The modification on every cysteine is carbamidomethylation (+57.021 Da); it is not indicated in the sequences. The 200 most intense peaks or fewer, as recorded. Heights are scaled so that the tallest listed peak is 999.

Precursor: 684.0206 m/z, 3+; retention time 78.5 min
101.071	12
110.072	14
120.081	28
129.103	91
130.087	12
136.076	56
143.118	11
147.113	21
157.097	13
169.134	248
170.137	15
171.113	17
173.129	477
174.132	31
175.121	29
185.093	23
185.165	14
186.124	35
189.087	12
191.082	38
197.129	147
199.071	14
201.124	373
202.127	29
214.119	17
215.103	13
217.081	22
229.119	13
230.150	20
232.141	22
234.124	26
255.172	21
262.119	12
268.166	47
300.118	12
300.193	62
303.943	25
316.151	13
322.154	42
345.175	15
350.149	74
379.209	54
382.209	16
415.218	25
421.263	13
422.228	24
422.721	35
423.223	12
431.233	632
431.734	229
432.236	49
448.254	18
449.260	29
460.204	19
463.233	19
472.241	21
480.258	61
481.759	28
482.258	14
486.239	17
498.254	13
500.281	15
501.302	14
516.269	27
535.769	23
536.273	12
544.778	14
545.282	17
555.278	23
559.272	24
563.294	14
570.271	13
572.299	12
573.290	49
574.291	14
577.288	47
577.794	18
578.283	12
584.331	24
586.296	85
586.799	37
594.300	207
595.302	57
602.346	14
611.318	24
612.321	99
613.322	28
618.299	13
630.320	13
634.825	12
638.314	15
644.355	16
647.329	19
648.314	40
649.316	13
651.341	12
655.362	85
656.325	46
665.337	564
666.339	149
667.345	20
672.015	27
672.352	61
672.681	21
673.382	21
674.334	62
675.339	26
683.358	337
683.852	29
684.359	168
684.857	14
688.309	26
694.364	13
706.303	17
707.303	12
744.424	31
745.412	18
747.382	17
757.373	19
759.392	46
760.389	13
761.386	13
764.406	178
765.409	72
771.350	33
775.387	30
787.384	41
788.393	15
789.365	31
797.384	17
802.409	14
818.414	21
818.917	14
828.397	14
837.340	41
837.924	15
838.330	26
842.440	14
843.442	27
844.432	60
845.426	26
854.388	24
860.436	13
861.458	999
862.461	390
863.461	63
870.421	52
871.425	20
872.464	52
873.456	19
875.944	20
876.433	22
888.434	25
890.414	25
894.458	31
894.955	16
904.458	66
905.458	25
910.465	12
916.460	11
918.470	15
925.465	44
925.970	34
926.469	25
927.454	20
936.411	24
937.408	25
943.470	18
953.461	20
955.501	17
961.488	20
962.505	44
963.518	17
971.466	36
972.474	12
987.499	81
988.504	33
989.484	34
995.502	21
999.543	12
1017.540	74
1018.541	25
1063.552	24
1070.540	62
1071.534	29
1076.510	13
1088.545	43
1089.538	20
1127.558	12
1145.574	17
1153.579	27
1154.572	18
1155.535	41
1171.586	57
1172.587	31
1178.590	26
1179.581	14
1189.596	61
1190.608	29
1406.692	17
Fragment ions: 175.121: y1; 232.141: y2; 379.209: y3; 480.258: y4; 594.300: y5; 665.337: y6; 764.406: y7; 861.458: y8; 431.233: y8(2+); 962.505: y9; 481.759: y9(2+); 1063.552: y10; 1178.590: y11; 1406.692: y13; 818.414: y15(2+); 875.944: y16(2+); 925.465: y17(2+); 201.124: b2; 300.193: b3; 415.218: b4; 516.269: b5; 644.355: b6; 759.392: b7; 872.464: b8; 987.499: b9; 1088.545: b10; 544.778: b10(2+); 1189.596: b11; 463.233: y4-NH3; 647.329: y6-H2O; 648.314: y6-NH3; 747.382: y7-NH3; 843.442: y8-H2O; 844.432: y8-NH3; 422.228: y8-H2O(2+); 422.721: y8-NH3(2+); 916.460: y17-H2O(2+); 498.254: b5-H2O; 1070.540: b10-H2O; 535.769: b10-H2O(2+); 1171.586: b11-H2O; 586.296: b11-H2O(2+); 634.825: b12-H2O(2+); 173.129: a2; 143.118: internal-VA-CO; 169.134: internal-PV-CO; 171.113: internal-VA; 189.087: internal-DT-CO; 197.129: internal-PV; 199.071: internal-DT-H2O; 215.103: internal-VD; 217.081: internal-DT; 229.119: internal-DI; 230.150: internal-TK; 268.166: internal-PVA; 316.151: internal-VDT; 345.175: internal-DTK; 382.209: internal-PVAN; 460.204: internal-DTKD; 472.241: internal-KDID; 120.081: imm. F; 170.137: internal-PV-CO M+1; 174.132: a2 M+1; 202.127: b2 M+1; 423.223: y8-NH3(2+) M+1; 431.734: y8(2+) M+1; 432.236: y8(2+) M+2; 482.258: y9(2+) M+1; 536.273: b10-H2O(2+) M+1; 545.282: b10(2+) M+1; 586.799: b11-H2O(2+) M+1; 595.302: y5 M+1; 649.316: y6-NH3 M+1; 666.339: y6 M+1; 667.345: y6 M+2; 760.389: b7 M+1; 765.409: y7 M+1; 818.917: y15(2+) M+1; 862.461: y8 M+1; 863.461: y8 M+2; 925.970: y17(2+) M+1; 926.469: y17(2+) M+2; 988.504: b9 M+1; 1071.534: b10-H2O M+1; 1089.538: b10 M+1; 1172.587: b11-H2O M+1; 1190.608: b11 M+1
Peptide call: SLVDTKDIDTTPVANTFGR
Confidence: 0.99
Modifications: none
Chemical formula: C88H144N24O32
Monoisotopic mass: 2049.0378 Da
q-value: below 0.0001
Protein: Cytochrome P450 2C55 (Cyp2c55, Q9D816)
Protein positions: 460-478
Protein's organism: Mus musculus
Stretches of unproven order: S1-L2
Likely co-fragmented peptide: YWLCAATGPSIK (2+), giving 147.113: y1; 350.149: b2; 501.302: y5; 744.424: y8; 904.458: y9; 1017.540: y10

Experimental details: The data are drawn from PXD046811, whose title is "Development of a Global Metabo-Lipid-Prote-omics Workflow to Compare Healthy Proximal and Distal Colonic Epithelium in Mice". Taxonomy: Mus musculus. Proximal and distal colonic epithelium of healthy wild-type mice were compared using a combined metabolomics, lipidomics and proteomics workflow. Each colon region was sampled from four mice in three biopsies each. The proteomics data are label-free. Sample details: genotype: wild type; health: healthy. Digestion protease: trypsin. Recorded with HCD fragmentation (instrument: Q Exactive HF-X).